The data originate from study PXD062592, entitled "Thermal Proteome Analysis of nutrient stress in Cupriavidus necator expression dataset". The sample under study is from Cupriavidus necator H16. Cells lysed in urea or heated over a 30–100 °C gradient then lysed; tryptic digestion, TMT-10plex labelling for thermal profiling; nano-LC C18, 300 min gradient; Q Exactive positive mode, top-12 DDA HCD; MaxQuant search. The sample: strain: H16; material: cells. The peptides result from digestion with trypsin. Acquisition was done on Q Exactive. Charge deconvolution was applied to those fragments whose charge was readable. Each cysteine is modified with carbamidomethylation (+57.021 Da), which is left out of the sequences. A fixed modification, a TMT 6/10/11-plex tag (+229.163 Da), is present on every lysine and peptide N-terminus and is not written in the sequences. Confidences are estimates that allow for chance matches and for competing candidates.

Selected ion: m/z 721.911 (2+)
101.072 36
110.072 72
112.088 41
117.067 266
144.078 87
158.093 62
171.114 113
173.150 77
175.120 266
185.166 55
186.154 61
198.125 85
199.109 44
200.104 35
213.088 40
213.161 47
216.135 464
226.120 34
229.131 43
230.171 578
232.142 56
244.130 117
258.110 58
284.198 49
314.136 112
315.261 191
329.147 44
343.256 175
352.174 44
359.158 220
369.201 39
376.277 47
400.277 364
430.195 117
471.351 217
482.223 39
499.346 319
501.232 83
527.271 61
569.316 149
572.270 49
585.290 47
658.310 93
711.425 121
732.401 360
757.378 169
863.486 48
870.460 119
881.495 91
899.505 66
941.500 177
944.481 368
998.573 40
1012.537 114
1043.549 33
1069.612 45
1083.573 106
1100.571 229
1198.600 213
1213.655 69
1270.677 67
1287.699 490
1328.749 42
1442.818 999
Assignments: 1442.818 is precursor, 230.171 is cleaved tag, 944.481 is y9, 400.277 is b2, 732.401 is y7, 499.346 is b3, 175.120 is y1, 1100.571 is y11, 471.351 is a3, 315.261 is a1, 343.256 is b1, 711.425 is b5, 314.136 is int(PDT), 881.495 is b7-H2O, 899.505 is b7, 158.093 is y1-NH3, 1069.612 is b9, 229.131 is y2-NH3, 112.088 is imm(R-NH3), 998.573 is b8, 101.072 is imm(Q), 1043.549 is y10
Peptide candidates:
1. IGVPDTSVAQAR 0.99
Calculated monoisotopic mass: 1441.8092 Da
Bonds covered: 8 of 11
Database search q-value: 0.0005
Source protein: Succinate--CoA ligase [ADP-forming] subunit beta (sucC, Q0KE75)
Taxon: Cupriavidus necator
Residues the ladder does not order: P4-D5, T6-S7, Q10-A11